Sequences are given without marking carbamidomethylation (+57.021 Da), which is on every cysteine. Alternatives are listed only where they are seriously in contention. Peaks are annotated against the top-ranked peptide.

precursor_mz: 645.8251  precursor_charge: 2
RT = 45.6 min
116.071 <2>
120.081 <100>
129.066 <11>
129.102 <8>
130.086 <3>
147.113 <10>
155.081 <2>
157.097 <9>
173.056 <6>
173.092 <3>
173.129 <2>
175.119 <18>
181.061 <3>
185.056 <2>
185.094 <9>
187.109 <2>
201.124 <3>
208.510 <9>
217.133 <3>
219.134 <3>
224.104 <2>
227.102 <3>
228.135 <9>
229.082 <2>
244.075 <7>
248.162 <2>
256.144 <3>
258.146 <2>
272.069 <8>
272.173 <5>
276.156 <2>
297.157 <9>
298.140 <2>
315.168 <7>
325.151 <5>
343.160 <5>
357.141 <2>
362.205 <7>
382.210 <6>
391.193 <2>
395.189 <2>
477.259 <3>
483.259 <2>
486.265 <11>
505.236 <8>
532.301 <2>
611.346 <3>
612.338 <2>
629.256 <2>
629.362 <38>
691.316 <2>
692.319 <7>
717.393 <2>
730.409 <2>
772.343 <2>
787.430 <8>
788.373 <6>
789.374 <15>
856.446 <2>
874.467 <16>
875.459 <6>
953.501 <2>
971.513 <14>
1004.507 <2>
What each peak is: immonium F 120.081, y6 629.362, y9 874.467, y10 971.513, y10++ 486.265, y1 147.113, int PS 185.094, int PS-CO 157.097, int LN 228.135, y8 787.430, y1-H2O 129.102, y3 362.205, int PGLN 382.210, b2 173.056, int PSGT 343.160, y1-NH3 130.086, y10-H2O++ 477.259, y6-H2O 611.346, int PG 155.081, y10-H2O 953.501, y2 248.162, y7 730.409, y9-H2O 856.446, y6-NH3 612.338, int PGLNT 483.259, y5 532.301
Sequence: DGFPSGTPGLNTK
Conf.: secure, 99%
Modifications: none; Chemical formula: C56H87N15O20; Monoisotopic mass: 1289.6252 Da; Share of listed intensity explained: 61%; Bond coverage: 10 of 12; Protein match: non-specific serine/threonine protein kinase (PAK2, A0ABI7XA10); Location: 148-160; Protein's organism: Felis catus; Neutral mass: 1289.636 Da

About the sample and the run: Derived from Felis catus. Resource study building a PeptideAtlas of the domestic cat proteome from immortalized feline cell lines, several tissues and serum using DDA proteomics. Tissues come from a single healthy cat, acquired as technical replicate runs; the aim is identification coverage, not comparison between groups. Sample details: material: brain tissue; health: healthy. The proteins were cleaved with trypsin. MS instrument: Q Exactive HF | fragmentation: HCD.